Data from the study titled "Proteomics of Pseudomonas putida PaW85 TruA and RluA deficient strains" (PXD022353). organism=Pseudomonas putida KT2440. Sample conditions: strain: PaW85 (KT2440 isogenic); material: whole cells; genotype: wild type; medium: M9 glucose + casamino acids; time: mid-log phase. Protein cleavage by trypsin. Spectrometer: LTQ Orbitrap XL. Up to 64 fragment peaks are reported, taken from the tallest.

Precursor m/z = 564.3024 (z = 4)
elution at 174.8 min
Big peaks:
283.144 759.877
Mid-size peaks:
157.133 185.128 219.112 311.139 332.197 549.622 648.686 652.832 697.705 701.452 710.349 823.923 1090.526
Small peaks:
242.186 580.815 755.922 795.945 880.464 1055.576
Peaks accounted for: 332.197 (y3) | 1090.526 (y9) | 652.832 (y11^2) | 710.349 (y12^2) | 759.877 (y13^2) | 823.923 (y14^2) | 549.622 (y14^3) | 880.464 (y15^2) | 648.686 (y17^3) | 697.705 (y18^3) | 311.139 (b2) | 283.144 (a2) | 157.133 (int. AL-CO) | 185.128 (int. AL) | 219.112 (int. FA) | 242.186 (int. LK)
Candidate peptides:
1. YFALLKVDTINFDRPENAK - 99%
PTMs: none
Calculated mass: 2253.1794 Da
Precursor error: +0.5 ppm
Bond coverage: 9 of 18
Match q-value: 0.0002
Source protein: Transcription termination factor Rho (rho, Q88CG7)
Measured neutral mass: 2253.180 Da
Residues the ladder does not order: A3-L4, T9-I10, N11-E16, N17-K19